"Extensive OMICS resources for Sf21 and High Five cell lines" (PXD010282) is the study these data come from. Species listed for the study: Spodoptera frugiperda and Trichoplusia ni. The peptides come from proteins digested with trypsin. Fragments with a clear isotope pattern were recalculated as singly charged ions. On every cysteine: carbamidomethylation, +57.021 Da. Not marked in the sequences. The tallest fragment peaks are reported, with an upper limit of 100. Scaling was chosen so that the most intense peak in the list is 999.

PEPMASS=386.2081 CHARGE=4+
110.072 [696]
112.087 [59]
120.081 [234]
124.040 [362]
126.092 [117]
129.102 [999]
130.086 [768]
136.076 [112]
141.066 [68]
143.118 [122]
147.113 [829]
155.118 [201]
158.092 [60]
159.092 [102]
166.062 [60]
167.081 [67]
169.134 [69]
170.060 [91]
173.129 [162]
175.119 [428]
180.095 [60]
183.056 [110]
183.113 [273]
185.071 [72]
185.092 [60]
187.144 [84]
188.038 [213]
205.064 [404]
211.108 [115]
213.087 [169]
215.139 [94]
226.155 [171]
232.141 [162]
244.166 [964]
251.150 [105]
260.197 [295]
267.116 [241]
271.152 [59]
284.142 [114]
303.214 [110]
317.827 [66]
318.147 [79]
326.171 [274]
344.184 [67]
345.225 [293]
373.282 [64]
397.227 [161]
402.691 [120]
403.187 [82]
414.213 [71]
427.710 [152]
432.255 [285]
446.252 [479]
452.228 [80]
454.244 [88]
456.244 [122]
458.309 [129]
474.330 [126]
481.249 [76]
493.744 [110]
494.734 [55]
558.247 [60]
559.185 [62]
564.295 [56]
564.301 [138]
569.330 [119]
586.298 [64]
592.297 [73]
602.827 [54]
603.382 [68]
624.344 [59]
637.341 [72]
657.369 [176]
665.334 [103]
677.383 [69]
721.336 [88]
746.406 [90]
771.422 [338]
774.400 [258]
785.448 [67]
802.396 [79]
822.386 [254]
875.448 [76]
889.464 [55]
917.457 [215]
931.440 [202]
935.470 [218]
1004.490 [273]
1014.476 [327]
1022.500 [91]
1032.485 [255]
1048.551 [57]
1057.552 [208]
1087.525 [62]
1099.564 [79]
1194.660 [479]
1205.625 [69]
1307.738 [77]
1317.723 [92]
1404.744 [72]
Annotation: {"y1": 147.113, "y2": 260.197, "y3": 373.282, "y3++": 187.144, "y4": 474.330, "y10": 1194.660, "y11": 1307.738, "b7": 802.396, "y1-H2O": 129.102, "y1-NH3": 130.086, "y8-NH3++": 454.244, "b8-CH4SO": 875.448, "b9-CH4SO": 1004.490, "internal ETL-H2O": 326.171, "internal ETL": 344.184, "Imm-H": 110.072, "Imm-R-NH3": 112.087}
Likeliest peptide: M[+15.9949]SLNRPSHETLLK 0.99
Modified residues: oxidation on M1
Formula: C65H112N20O21S
Error: +0.1 ppm
Matched intensity: 30%
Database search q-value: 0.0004
Order not shown by the fragments: M1-S2, N4-S7, H8-E9